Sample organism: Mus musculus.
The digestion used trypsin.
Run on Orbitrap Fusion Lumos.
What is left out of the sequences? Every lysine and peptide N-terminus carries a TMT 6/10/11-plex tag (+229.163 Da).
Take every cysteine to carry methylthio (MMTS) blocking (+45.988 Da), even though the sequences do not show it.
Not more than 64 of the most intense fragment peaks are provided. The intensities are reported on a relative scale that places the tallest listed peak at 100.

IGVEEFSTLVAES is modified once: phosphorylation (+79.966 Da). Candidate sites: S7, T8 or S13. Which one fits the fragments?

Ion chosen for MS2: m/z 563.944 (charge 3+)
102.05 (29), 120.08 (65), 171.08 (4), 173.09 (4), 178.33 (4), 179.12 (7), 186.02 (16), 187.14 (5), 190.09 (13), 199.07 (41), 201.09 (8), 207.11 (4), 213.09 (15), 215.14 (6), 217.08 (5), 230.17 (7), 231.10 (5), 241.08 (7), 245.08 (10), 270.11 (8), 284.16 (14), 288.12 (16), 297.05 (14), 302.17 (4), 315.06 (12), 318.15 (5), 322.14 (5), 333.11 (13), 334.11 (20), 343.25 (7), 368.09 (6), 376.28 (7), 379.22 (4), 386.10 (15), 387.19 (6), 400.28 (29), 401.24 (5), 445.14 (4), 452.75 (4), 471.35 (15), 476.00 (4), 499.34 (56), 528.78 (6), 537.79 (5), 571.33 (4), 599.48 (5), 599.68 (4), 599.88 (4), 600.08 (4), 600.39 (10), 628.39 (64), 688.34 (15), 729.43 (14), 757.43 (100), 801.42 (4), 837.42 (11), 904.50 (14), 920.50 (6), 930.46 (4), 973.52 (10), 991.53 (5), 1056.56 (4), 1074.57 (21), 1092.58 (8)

ion(s): y1 at 186.02, y2 at 315.06 and y3 at 386.10 | fits: S13 | does not fit: T8. y1 at 186.02, y2 at 315.06 and y3 at 386.10 can be explained by S13 but not by S7. S13 is the modified position, so the peptide reads IGVEEFSTLVAES[Phospho].

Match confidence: confident, 99%
Annotated peaks: {"immonium E": 102.05, "immonium F": 120.08, "int. AE-CO": 173.09, "y1": 186.02, "int. TL-CO": 187.14, "int. AE": 201.09, "int. TL": 215.14, "y2-H3PO4": 217.08, "cleaved tag": 230.17, "int. STL-H2O": 284.16, "y3-H3PO4": 288.12, "y2-H2O": 297.05, "int. STL": 302.17, "y2": 315.06, "b1": 343.25, "y3-H2O": 368.09, "y3": 386.10, "y4-H3PO4": 387.19, "b2": 400.28, "int. STLV": 401.24, "a3": 471.35, "b3": 499.34, "a4": 600.39, "b4": 628.39, "a5": 729.43, "b5": 757.43, "b6": 904.50, "b7-H2O": 973.52, "b7": 991.53, "b8-H2O": 1074.57, "b8": 1092.58}